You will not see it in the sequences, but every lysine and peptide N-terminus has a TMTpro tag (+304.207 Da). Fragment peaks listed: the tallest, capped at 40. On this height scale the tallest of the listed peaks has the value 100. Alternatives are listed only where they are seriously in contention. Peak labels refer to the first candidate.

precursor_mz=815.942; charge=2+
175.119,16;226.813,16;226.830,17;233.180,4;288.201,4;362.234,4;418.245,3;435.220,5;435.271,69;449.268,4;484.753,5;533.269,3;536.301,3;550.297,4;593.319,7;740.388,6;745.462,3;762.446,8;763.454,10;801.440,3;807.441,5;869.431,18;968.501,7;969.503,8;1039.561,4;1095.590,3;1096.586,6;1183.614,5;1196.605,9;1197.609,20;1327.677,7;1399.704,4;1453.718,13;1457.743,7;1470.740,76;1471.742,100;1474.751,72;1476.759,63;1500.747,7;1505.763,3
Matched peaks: 175.119 = y1; 288.201 = y2; 362.234 = b1; 418.245 = y3-NH3; 435.271 = y3; 449.268 = b2; 533.269 = y4-NH3; 536.301 = b3; 550.297 = y4; 593.319 = b4; 740.388 = b5; 762.446 = y6; 869.431 = b6; 968.501 = b7; 969.503 = b7+i; 1095.590 = y9; 1196.605 = b9
Best match: GSSGFEVLDFIR
Confidence: 0.99
Formula: C68[13C]7H116N16[15N]2O22
Monoisotopic mass: 1629.8687 Da
Intensity explained: 28%
Bonds covered: 11 of 11
Protein match: Two-component response regulator (Bd2139, Q6ML78)
Residues: 62-73
Species: Bdellovibrio bacteriovorus
Order not shown by the fragments: none

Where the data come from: organism=Bdellovibrio bacteriovorus HD100. Sample details: strain: HD100 and K-12 MG1655; material: cell pellet; genotype: wild type; medium: Ca/HEPES buffer. Proteolysis was carried out with trypsin. Data were collected on Orbitrap Fusion Lumos.